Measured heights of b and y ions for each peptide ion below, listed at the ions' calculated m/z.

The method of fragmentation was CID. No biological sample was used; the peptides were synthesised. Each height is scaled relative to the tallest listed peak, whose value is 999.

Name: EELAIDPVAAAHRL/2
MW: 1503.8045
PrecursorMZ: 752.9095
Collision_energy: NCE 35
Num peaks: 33
259.092 37 b2+
288.203 28 y2+
369.224 3 y7++
372.177 59 b3+
417.751 69 y8++
425.262 233 y3+
443.214 113 b4+
475.264 34 y9++
496.299 133 y4+
531.806 44 y10++
556.298 76 b5+
567.325 224 y11++
567.336 224 y5+
609.312 10 b12++
623.867 206 y12++
638.373 166 y6+
671.325 151 b6+
687.362 183 b13++
688.388 60 y13++
737.442 29 y7+
768.377 2 b7+
834.494 999 y8+
867.446 31 b8+
938.483 33 b9+
949.521 606 y9+
1009.520 39 b10+
1062.605 217 y10+
1080.557 26 b11+
1133.643 84 y11+
1217.616 33 b12+
1246.727 15 y12+
1373.717 1 b13+
1375.769 1 y13+

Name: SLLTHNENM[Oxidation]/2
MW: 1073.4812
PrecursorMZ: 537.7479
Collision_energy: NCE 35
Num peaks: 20
166.053 379 y1+
201.123 356 b2+
280.096 312 y2+
314.207 155 b3+
381.148 28 y6++
398.203 28 b7++
409.139 60 y3+
415.255 120 b4+
437.690 681 y7++
455.225 461 b8++
494.232 111 y8++
523.182 165 y4+
552.314 100 b5+
660.241 131 y5+
666.357 150 b6+
761.288 516 y6+
795.400 999 b7+
874.372 794 y7+
909.442 875 b8+
987.456 3 y8+

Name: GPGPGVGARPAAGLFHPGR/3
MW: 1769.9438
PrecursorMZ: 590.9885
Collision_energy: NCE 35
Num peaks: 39
175.119 7 y1+
212.103 15 b3+
232.140 1 y2+
233.630 8 y4++
309.156 12 b4+
329.193 70 y3+
363.706 14 y6++
366.177 59 b5+
375.206 11 b9++
392.217 12 y7++
423.733 2 b10++
459.251 15 b11++
463.254 1 y9++
465.246 109 b6+
466.252 91 y4+
494.770 32 b12++
511.780 21 y10++
522.267 19 b7+
523.281 16 b13++
579.823 794 b14++
613.320 70 y5+
625.349 70 y12++
653.860 999 y13++
703.394 155 y14++
721.886 131 b16++
726.405 7 y6+
749.405 19 b9+
770.413 1 b17++
783.426 24 y7+
798.923 24 b18++
846.458 2 b10+
854.463 11 y8+
917.495 5 b11+
925.500 2 y9+
988.532 5 b12+
1022.553 20 y10+
1045.554 23 b13+
1158.638 7 b14+
1306.713 4 y13+

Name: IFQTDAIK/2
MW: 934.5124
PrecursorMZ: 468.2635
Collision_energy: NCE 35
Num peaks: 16
147.113 16 y1+
260.197 18 y2+
261.160 337 b2+
274.158 1 y5++
331.234 32 y3+
338.187 55 y6++
389.218 100 b3+
411.721 83 y7++
446.261 39 y4+
490.266 17 b4+
547.309 239 y5+
605.293 16 b5+
675.367 999 y6+
676.330 200 b6+
789.414 35 b7+
822.436 119 y7+

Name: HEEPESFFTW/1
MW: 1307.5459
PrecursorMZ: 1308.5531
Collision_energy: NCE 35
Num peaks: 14
396.151 38 b3+
453.213 8 y3+
493.204 5 b4+
600.282 10 y4+
622.247 155 b5+
687.314 8 y5+
709.279 219 b6+
816.356 14 y6+
856.347 311 b7+
913.409 725 y7+
1003.416 743 b8+
1042.452 183 y8+
1104.463 999 b9+
1171.494 46 y9+

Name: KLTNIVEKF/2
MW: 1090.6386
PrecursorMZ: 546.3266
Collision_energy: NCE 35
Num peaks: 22
166.086 87 y1+
229.142 18 b4++
242.186 69 b2+
261.650 4 y4++
294.181 269 y2+
318.192 4 y5++
335.218 7 b6++
343.234 30 b3+
375.213 6 y6++
423.224 185 y3+
457.277 35 b4+
463.787 205 b8++
482.279 15 y8++
522.292 242 y4+
570.361 243 b5+
635.376 66 y5+
669.429 477 b6+
749.419 101 y6+
798.472 999 b7+
850.467 475 y7+
926.567 323 b8+
963.551 444 y8+

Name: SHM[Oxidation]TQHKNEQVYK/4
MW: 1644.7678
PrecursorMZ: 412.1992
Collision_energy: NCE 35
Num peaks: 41
147.113 123 y1+
155.592 6 y2++
205.126 25 y3++
225.098 252 b2+
237.094 38 b4++
246.771 33 b6+++
269.155 8 y4++
301.124 42 b5++
303.499 23 y7+++
310.176 288 y2+
327.484 20 b8+++
333.676 100 y5++
349.186 157 y8+++
369.653 84 b6++
370.498 55 b9+++
372.134 74 b3+
390.698 659 y6++
391.872 999 y9+++
409.245 8 y3+
413.184 29 b10+++
425.554 124 y10+++
433.701 68 b7++
446.207 139 b11+++
454.745 188 y7++
473.181 83 b4+
474.566 847 y11+++
500.561 284 b12+++
520.253 191 y12+++
523.275 609 y8++
537.303 129 y4+
555.243 66 b9++
587.304 36 y9++
601.240 21 b5+
619.273 68 b10++
637.828 40 y10++
666.346 23 y5+
668.807 168 b11++
711.346 14 y11++
738.299 28 b6+
780.389 41 y6+
908.484 5 y7+